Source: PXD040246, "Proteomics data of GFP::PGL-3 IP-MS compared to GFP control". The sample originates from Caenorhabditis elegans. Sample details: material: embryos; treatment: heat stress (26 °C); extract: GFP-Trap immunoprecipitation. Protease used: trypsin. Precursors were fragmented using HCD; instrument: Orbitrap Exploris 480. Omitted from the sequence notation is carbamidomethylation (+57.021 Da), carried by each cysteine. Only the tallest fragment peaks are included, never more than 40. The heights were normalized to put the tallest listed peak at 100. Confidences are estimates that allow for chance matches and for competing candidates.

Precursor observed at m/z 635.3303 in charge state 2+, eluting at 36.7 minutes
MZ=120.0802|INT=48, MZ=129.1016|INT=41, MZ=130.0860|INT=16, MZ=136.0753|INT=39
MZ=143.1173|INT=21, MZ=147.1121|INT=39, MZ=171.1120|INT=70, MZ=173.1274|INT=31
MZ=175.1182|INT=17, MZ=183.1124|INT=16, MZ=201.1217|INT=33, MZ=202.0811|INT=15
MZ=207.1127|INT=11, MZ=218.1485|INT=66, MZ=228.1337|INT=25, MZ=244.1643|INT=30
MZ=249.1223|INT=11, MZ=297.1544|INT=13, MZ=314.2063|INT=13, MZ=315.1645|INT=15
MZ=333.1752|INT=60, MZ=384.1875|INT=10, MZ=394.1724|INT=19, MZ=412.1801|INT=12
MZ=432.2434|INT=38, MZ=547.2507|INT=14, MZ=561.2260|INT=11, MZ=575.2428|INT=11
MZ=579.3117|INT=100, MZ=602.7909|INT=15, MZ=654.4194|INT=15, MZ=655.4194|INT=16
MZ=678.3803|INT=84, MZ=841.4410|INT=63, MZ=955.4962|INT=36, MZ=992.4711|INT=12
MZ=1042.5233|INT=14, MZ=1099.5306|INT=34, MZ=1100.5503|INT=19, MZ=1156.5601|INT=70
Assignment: LGGSNYVFVDAK
Posterior probability: 99%
PTMs: none
Elemental formula: C58H88N14O18
Theoretical neutral mass: 1268.6401 Da
Mass error: +4.7 ppm
Explained intensity: 76%
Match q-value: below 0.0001
Residues the ladder does not order: none
Assigned peaks:
y1: 147.1121
y2: 218.1485
y3: 333.1752
y4: 432.2434
y5: 579.3117
y6: 678.3803
y7: 841.4410
y9: 1042.5233
y10: 1099.5306
y11: 1156.5601
b2: 171.1120
b3: 228.1337
b4: 315.1645
y1-H2O: 129.1016
y1-NH3: 130.0860
y2-NH3: 201.1217
b4-H2O: 297.1544
b5-NH3: 412.1801
b6-NH3: 575.2428
a2: 143.1173
int. SN: 202.0811
imm(F): 120.0802
imm(Y): 136.0753